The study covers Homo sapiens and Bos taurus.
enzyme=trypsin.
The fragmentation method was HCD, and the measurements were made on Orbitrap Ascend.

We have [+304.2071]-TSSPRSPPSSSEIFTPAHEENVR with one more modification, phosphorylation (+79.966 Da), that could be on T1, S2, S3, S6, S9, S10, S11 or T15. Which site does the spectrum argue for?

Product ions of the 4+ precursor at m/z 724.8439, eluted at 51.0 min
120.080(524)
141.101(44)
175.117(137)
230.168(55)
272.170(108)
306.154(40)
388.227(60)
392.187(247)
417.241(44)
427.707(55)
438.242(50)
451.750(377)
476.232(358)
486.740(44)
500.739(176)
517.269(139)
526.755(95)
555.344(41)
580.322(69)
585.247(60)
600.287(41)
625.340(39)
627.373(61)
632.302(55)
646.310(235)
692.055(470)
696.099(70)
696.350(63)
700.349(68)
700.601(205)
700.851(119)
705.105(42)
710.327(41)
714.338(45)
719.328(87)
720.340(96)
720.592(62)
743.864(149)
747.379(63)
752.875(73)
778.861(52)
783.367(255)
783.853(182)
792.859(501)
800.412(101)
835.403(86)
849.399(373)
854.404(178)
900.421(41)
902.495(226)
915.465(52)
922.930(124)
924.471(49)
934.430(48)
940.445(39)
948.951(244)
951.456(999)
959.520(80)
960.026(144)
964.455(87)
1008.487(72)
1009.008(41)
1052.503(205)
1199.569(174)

[+304.2071]-TSSPRS[+79.9663]PPSSSEIFTPAHEENVR, modified at S6. The observation of b5++ at 417.241 and b3 at 580.322 is consistent with S6 and inconsistent with S3. Placement on S6 fits b6++ at 500.739, y16++ at 900.421 and y17++ at 948.951; placement on S9 does not. For b5++ at 417.241 and b3 at 580.322, S6 gives a match and placement on S2 gives none.

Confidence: 98%
Identified fragments: immonium F (120.080), y1 (175.117), int. PAH (306.154), y3 (388.227), y6++ (392.187), b5++ (417.241), y7++ (427.707), b6-H3PO4++ (451.750), y8++ (476.232), b6++ (500.739), y4 (517.269), y9++ (526.755), b3 (580.322), int. PPSSSE (585.247), y10++ (600.287), b9-H2O++ (632.302), y5 (646.310), p-H3PO4++++ (700.349), p-H3PO4++++ 13C (700.601), p-H3PO4++++ 13C2 (700.851), b11-H2O++ (719.328), p-H2O++++ (720.340), p-NH3++++ (720.592), b12-H3PO4++ (743.864), y6 (783.367), b12-H2O++ (783.853), b12++ (792.859), b13-H3PO4++ (800.412), b13++ (849.399), y7 (854.404), y16++ (900.421), b6-H3PO4 (902.495), b14++ (922.930), b15-H3PO4++ (924.471), y8-NH3 (934.430), y17-NH3++ (940.445), y17++ (948.951), y8 (951.456), b15-H2O++ (964.455), y9 (1052.503), y10 (1199.569)